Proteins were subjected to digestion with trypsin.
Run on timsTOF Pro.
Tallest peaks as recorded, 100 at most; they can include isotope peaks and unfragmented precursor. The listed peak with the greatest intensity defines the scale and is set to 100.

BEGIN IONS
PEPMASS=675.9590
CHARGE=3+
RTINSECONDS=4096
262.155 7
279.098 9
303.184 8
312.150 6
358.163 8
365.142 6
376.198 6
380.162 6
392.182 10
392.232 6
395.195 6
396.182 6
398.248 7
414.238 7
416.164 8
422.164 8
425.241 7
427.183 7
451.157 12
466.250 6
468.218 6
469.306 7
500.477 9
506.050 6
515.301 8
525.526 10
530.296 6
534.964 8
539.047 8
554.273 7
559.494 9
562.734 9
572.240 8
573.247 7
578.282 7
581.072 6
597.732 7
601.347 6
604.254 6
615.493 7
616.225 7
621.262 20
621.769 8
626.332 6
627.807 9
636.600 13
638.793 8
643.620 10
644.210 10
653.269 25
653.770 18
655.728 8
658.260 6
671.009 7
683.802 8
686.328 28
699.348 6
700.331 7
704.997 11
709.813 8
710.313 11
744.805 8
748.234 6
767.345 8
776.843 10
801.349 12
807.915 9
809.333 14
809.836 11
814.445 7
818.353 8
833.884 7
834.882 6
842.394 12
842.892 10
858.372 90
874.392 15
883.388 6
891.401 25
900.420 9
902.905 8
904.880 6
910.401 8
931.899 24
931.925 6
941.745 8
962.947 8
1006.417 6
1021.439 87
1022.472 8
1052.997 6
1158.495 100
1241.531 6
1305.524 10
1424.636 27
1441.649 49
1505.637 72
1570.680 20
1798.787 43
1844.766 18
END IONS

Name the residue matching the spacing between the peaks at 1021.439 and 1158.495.
The match is histidine (H): gap 137.056, residue mass 137.059.

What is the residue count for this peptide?
Peptide length = 16 residues.

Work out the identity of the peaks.
262.155 is y2, 686.328 is y5, 801.349 is y6, 858.372 is y7, 1021.439 is y8, 1158.495 is y9, 1305.524 is y10, 653.269 is y10++, 709.813 is y11++, 1505.637 is y12, 874.392 is y14++, 931.899 is y15++, 279.098 is b2, 392.182 is b3, 809.333 is b13++, 554.273 is y4-H2O, 1241.531 is y10-CH4SO, 1441.649 is y12-CH4SO, 744.805 is y12-NH3++, 842.394 is y14-CH4SO++, 1844.766 is y15-H2O, 604.254 is b10-H2O++, 358.163 is internal-DLE, 653.770 is y10++ 13C, 710.313 is y11++ 13C, 809.836 is b13++ 13C, 842.892 is y14-CH4SO++ 13C

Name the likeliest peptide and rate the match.
YDLESIM[Oxidation]HYGDNYFSR
Conf.: high, 99%
Also possible: none found